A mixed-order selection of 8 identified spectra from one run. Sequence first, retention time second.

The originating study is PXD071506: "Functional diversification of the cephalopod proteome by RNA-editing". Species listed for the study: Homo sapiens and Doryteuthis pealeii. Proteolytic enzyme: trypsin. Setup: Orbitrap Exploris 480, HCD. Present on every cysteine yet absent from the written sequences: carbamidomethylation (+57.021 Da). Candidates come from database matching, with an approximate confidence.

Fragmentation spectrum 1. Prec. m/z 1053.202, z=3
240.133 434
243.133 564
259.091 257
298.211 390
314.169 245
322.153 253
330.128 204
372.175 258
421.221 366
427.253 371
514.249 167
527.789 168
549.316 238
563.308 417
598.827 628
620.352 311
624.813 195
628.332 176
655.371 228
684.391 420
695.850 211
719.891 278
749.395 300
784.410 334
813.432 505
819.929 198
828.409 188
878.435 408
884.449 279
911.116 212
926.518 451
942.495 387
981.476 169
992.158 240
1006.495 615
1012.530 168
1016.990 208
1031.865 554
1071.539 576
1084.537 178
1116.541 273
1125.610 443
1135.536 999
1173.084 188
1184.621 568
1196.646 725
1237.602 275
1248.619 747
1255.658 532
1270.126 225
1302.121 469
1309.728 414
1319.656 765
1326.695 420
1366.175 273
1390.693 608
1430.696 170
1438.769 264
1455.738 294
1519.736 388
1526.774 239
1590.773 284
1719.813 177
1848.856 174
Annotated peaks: int LE = 243.13; int EE = 259.09; b3 = 298.21; int ALE = 314.17; y2 = 322.15; int EEA = 330.13; int EEL = 372.18; y3 = 421.22; b4 = 427.25; b9 2+ = 527.79; y4 = 549.32; b10 2+ = 563.31; b11 2+ = 598.83; y5 = 620.35; y10 2+ = 624.81; b12 2+ = 655.37; b6 = 684.39; y12 2+ = 695.85; b13 2+ = 719.89; y6 = 749.40; b14 2+ = 784.41; b7 = 813.43; b15 2+ = 819.93; y7 = 878.44; b16 2+ = 884.45; b8 = 926.52; y8-CH4SO = 942.50; y17 2+ = 981.48; y8 = 1006.50; y18 2+ = 1016.99; p-CH4SO 3+ = 1031.87; y9-CH4SO = 1071.54; y20-CH4SO 2+ = 1084.54; y20 2+ = 1116.54; b10 = 1125.61; y9 = 1135.54; y21 2+ = 1173.08; y10-CH4SO = 1184.62; b11 = 1196.65; y22 2+ = 1237.60; y10 = 1248.62; y11-CH4SO = 1255.66; y23-CH4SO 2+ = 1270.13; y23 2+ = 1302.12; b12 = 1309.73; y11 = 1319.66; y12-CH4SO = 1326.70; y24 2+ = 1366.18; y12 = 1390.69; y25 2+ = 1430.70; b13 = 1438.77; y13-CH4SO = 1455.74; y13 = 1519.74; y14-CH4SO = 1526.77; y14 = 1590.77; y15 = 1719.81; y16 = 1848.86
Shortlist:
#1 LALEKEELQAALEEAEAALEQEEAKVM[Oxidation]R (prob. 0.99)
Eluted at 92.1 min

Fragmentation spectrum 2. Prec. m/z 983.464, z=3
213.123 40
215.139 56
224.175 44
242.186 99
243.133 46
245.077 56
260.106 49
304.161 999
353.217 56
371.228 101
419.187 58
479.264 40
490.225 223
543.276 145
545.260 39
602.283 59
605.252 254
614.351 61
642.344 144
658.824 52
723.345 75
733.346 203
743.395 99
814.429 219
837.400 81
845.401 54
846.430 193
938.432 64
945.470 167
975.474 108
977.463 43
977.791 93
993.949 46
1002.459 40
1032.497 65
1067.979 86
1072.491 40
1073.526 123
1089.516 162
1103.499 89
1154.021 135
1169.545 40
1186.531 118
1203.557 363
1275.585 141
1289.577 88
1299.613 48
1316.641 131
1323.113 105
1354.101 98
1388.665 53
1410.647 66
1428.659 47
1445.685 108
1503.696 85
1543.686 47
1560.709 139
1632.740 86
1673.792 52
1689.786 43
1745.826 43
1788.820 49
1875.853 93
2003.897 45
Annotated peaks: int LE-CO = 215.14; b2-H2O = 224.18; b2 = 242.19; int LE = 243.13; int DE = 245.08; int MQ = 260.11; y2 = 304.16; b3-H2O = 353.22; b3 = 371.23; y3 = 419.19; y4 = 490.23; b5 = 543.28; y9 2+ = 545.26; y10 2+ = 602.28; y5 = 605.25; a6 = 614.35; b6 = 642.34; y11 2+ = 658.82; y12 2+ = 723.35; y6 = 733.35; b7 = 743.40; b8 = 814.43; y14 2+ = 837.40; y7 = 846.43; y16 2+ = 938.43; b9 = 945.47; y8 = 975.47; p-H2O 3+ = 977.46; p-NH3 3+ = 977.79; y17-NH3 2+ = 993.95; y17 2+ = 1002.46; y18 2+ = 1067.98; y9-NH3 = 1072.49; b10 = 1073.53; y9 = 1089.52; y19 2+ = 1103.50; y20 2+ = 1154.02; y10-NH3 = 1186.53; y10 = 1203.56; b12 = 1275.59; y23 2+ = 1289.58; y11-NH3 = 1299.61; y11 = 1316.64; b24 2+ = 1323.11; y24 2+ = 1354.10; b13 = 1388.67; y25 2+ = 1410.65; y12-NH3 = 1428.66; y12 = 1445.69; b14 = 1503.70; y13-NH3 = 1543.69; y13 = 1560.71; b15 = 1632.74; y14 = 1673.79; b16 = 1745.83; y15 = 1788.82; y16 = 1875.85; y17 = 2003.90
Shortlist:
#1 KLEGDVTAMQSDLDELNNELKDADER (prob. 0.99)
Eluted at 88.9 min

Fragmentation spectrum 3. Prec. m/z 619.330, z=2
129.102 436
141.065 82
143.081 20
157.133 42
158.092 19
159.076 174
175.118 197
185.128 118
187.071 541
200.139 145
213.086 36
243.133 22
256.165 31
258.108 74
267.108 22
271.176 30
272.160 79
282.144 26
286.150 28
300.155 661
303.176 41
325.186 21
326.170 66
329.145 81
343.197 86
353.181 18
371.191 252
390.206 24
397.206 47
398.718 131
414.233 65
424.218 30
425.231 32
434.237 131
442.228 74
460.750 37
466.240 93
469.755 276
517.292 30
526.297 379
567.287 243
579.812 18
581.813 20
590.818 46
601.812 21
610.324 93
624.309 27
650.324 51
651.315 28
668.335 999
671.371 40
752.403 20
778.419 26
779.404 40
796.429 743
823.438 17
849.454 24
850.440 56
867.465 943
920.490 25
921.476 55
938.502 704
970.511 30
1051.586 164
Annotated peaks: int AA = 143.08; int LA-CO = 157.13; y1-NH3 = 158.09; a2 = 159.08; y1 = 175.12; int LA = 185.13; b2 = 187.07; int AK = 200.14; int EL = 243.13; int LAA = 256.17; int AAK = 271.18; a3 = 272.16; b3-H2O = 282.14; y2-NH3 = 286.15; b3 = 300.16; y2 = 303.18; a4 = 343.20; b4-H2O = 353.18; b4 = 371.19; y6-NH3 2+ = 390.21; y6 2+ = 398.72; a5 = 414.23; b5-H2O = 424.22; y7-H2O 2+ = 425.23; y7 2+ = 434.24; b5 = 442.23; y8-H2O 2+ = 460.75; y3 = 466.24; y8 2+ = 469.76; y9-H2O 2+ = 517.29; y9 2+ = 526.30; y4 = 567.29; y10-H2O 2+ = 581.81; y10 2+ = 590.82; p-H2O 2+ = 610.32; y5-H2O = 650.32; y5-NH3 = 651.32; y5 = 668.34; b7 = 671.37; y6-H2O = 778.42; y6-NH3 = 779.40; y6 = 796.43; y7-H2O = 849.45; y7-NH3 = 850.44; y7 = 867.47; y8-H2O = 920.49; y8-NH3 = 921.48; y8 = 938.50; y9 = 1051.59
Shortlist:
#1 GELAAKTTYQR (prob. 0.99)
Eluted at 25.0 min

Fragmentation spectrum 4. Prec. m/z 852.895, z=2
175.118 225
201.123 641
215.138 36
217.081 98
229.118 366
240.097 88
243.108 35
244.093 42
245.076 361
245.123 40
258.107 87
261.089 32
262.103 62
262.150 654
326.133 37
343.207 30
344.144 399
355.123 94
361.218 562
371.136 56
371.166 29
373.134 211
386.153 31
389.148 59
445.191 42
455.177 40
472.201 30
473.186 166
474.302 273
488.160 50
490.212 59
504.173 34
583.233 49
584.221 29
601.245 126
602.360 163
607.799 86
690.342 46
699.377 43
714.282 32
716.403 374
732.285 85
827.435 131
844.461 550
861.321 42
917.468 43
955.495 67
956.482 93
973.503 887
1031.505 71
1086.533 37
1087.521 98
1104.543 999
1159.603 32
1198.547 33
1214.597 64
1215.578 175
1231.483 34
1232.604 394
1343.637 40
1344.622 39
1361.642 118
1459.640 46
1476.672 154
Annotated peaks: y1 = 175.12; a2 = 201.12; int DE-CO = 217.08; b2 = 229.12; int EQ-H2O = 240.10; int QN = 243.11; int DE = 245.08; y2-NH3 = 245.12; int EQ = 258.11; int ME = 261.09; y2 = 262.15; b3-H2O = 326.13; y3-H2O = 343.21; b3 = 344.14; int DEQ-H2O = 355.12; y3 = 361.22; int EQM-H2O = 371.14; int QNQ = 371.17; int DEQ = 373.13; int EQM = 389.15; a4 = 445.19; b4-H2O = 455.18; b4 = 473.19; y4 = 474.30; int DEQM = 504.17; b5-H2O = 583.23; b5-NH3 = 584.22; b5 = 601.25; y5 = 602.36; y10-H2O 2+ = 607.80; y6-NH3 = 699.38; y6 = 716.40; b6 = 732.29; y7-NH3 = 827.44; y7 = 844.46; b7 = 861.32; y8-H2O = 955.50; y8-NH3 = 956.48; y8 = 973.50; y9-H2O = 1086.53; y9-NH3 = 1087.52; y9 = 1104.54; y10-H2O = 1214.60; y10-NH3 = 1215.58; b10 = 1231.48; y10 = 1232.60; y11-H2O = 1343.64; y11-NH3 = 1344.62; y11 = 1361.64; y12-NH3 = 1459.64; y12 = 1476.67
Shortlist:
#1 DLDEQMEQNQIVSR (prob. 0.99)
Eluted at 62.3 min

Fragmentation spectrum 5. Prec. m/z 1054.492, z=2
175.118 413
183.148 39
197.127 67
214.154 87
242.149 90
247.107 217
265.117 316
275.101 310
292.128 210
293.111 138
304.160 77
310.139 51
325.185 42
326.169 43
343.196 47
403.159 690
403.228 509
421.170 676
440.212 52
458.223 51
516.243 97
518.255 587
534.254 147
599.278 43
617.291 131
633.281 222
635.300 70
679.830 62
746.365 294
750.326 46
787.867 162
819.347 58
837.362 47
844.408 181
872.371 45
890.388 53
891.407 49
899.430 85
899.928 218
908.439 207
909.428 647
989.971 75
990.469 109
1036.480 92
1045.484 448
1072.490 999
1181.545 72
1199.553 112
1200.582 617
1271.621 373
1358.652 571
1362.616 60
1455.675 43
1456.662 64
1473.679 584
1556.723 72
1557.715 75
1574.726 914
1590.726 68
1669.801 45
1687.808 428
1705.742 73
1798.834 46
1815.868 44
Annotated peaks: y1 = 175.12; int QL-CO = 214.15; int QL = 242.15; a2 = 265.12; b2-H2O = 275.10; int YQ = 292.13; b2 = 293.11; y2 = 304.16; int QLT-H2O = 325.19; int QLT = 343.20; b3-H2O = 403.16; y3 = 403.23; b3 = 421.17; int QLTD = 458.22; b4-H2O = 516.24; y4 = 518.26; b4 = 534.25; b5-H2O = 617.29; y5 = 633.28; b5 = 635.30; y11 2+ = 679.83; y6 = 746.37; b6 = 750.33; y13 2+ = 787.87; b7-H2O = 819.35; b7 = 837.36; y14 2+ = 844.41; b8-H2O = 890.39; y15-H2O 2+ = 899.43; y15-NH3 2+ = 899.93; y15 2+ = 908.44; y7 = 909.43; y16 2+ = 989.97; y16 2+ isotope = 990.47; b9 = 1036.48; p-H2O 2+ = 1045.48; y8 = 1072.49; b10-H2O = 1181.55; b10 = 1199.55; y9 = 1200.58; y10 = 1271.62; y11 = 1358.65; b11 = 1362.62; y12-H2O = 1455.68; y12-NH3 = 1456.66; y12 = 1473.68; y13-H2O = 1556.72; y13-H2O isotope = 1557.72; y13 = 1574.73; b13 = 1590.73; y14-H2O = 1669.80; y14 = 1687.81; b14 = 1705.74; y15-NH3 = 1798.83; y15 = 1815.87
Shortlist:
#1 EYQLTDSAKYYLDDVER (prob. 0.99)
Eluted at 85.3 min

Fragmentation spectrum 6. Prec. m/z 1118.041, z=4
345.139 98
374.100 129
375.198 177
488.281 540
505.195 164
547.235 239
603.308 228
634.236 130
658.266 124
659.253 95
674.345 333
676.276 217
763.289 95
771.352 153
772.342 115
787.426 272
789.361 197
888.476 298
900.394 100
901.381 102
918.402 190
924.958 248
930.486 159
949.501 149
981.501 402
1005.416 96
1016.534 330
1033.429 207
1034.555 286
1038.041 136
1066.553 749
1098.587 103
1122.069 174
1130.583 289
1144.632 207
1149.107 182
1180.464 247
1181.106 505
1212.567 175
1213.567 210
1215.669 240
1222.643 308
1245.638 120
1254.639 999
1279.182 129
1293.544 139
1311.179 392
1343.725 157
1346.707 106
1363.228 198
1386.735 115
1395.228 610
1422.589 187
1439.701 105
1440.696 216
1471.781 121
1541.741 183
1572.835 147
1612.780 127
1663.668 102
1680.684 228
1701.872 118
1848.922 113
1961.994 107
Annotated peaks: int TNE = 345.14; y3 = 375.20; y4 = 488.28; int LEDM[Oxidation] = 505.20; b5 = 547.24; y5 = 603.31; b6-H2O = 658.27; b6-NH3 = 659.25; y6 = 674.35; b6 = 676.28; b7-H2O = 771.35; y7 = 787.43; b7 = 789.36; y8 = 888.48; b8-H2O = 900.39; b8-NH3 = 901.38; b8 = 918.40; y16 2+ = 924.96; y25 3+ = 930.49; y17-CH4SO 2+ = 949.50; y17 2+ = 981.50; y9 = 1016.53; b9 = 1033.43; y19-CH4SO 2+ = 1034.56; y18 2+ = 1038.04; y19 2+ = 1066.55; y20-CH4SO 2+ = 1098.59; y20-NH3 2+ = 1122.07; y20 2+ = 1130.58; y10 = 1144.63; y21-CH4SO 2+ = 1149.11; b10 = 1180.46; y21 2+ = 1181.11; y11 = 1215.67; y22-CH4SO 2+ = 1222.64; y22-H2O 2+ = 1245.64; y22 2+ = 1254.64; y23-CH4SO 2+ = 1279.18; b11 = 1293.54; y23 2+ = 1311.18; y12 = 1343.73; y24 2+ = 1346.71; y25-CH4SO 2+ = 1363.23; y25 2+ = 1395.23; b12 = 1422.59; y13 = 1471.78; y14 = 1572.84; b15-NH3 = 1663.67; b15 = 1680.68; y15 = 1701.87; y16 = 1848.92; y17 = 1961.99
Shortlist:
#1 TTTNEELEDM[Oxidation]LESGNPAIFTQGIIM[Oxidation]ETQQAKQTLADIEAR (prob. 0.99)
Eluted at 93.5 min

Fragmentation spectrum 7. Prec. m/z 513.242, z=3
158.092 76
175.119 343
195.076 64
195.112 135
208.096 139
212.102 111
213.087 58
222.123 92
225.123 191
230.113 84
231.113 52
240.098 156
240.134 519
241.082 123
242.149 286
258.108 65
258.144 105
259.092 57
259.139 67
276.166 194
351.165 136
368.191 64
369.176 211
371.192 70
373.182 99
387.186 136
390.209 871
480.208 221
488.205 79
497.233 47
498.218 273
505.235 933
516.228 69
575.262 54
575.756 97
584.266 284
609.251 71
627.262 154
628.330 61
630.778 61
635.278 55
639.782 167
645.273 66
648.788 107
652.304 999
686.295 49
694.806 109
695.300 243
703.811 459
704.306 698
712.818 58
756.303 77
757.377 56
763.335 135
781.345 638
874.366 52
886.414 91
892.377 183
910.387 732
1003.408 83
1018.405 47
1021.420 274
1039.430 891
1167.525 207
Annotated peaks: y1-NH3 = 158.09; y1 = 175.12; b2-NH3 = 225.12; int QE-CO = 230.11; int QE-H2O = 240.10; int EK-H2O = 240.13; int EE-H2O = 241.08; b2 = 242.15; int QE = 258.11; int EK = 258.14; int EE = 259.09; y2-NH3 = 259.14; y2 = 276.17; int EKE-H2O = 369.18; b3 = 371.19; y3-NH3 = 373.18; int EKE = 387.19; y3 = 390.21; y4-NH3 = 488.21; y4 = 505.24; int EKEE = 516.23; y9-H2O 2+ = 575.26; y9-NH3 2+ = 575.76; y9 2+ = 584.27; b5 = 628.33; y5-NH3 = 635.28; y10-H2O 2+ = 639.78; y10 2+ = 648.79; y5 = 652.30; y11-H2O 2+ = 703.81; y11-NH3 2+ = 704.31; y11 2+ = 712.82; b6 = 757.38; y6-H2O = 763.34; y6 = 781.35; b7 = 886.41; y7-H2O = 892.38; y7 = 910.39; y8-H2O = 1021.42; y8 = 1039.43; y9 = 1167.53
Shortlist:
#1 LQEKEEEFDNTR (prob. 0.99)
Eluted at 31.5 min

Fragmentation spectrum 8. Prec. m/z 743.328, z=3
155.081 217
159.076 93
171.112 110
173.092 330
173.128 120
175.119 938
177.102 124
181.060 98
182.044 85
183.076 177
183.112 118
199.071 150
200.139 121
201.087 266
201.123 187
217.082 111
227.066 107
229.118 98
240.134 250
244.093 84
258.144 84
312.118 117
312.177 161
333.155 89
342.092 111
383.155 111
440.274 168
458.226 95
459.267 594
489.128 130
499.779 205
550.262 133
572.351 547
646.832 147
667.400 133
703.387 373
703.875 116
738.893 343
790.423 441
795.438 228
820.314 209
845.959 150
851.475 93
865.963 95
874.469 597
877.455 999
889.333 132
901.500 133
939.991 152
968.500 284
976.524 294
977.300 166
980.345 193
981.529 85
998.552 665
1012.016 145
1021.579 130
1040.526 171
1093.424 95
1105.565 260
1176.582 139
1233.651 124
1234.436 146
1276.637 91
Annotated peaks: int IG = 171.11; y1 = 175.12; int EV-CO = 201.12; a2 = 217.08; b2-H2O = 227.07; int EV = 229.12; int KE-H2O = 240.13; int EN = 244.09; int KE = 258.14; b3-H2O = 342.09; y4 = 459.27; b4-H2O = 489.13; y5 = 572.35; y6 = 703.39; y7 = 790.42; y8 = 877.46; y9 = 976.52; b8-H2O = 977.30; y10 = 1105.57; y11 = 1233.65; b10-H2O = 1234.44
Shortlist:
#1 EDDM[Oxidation]ENNMKEVSSMIGNLR (prob. 0.95)
Eluted at 87.0 min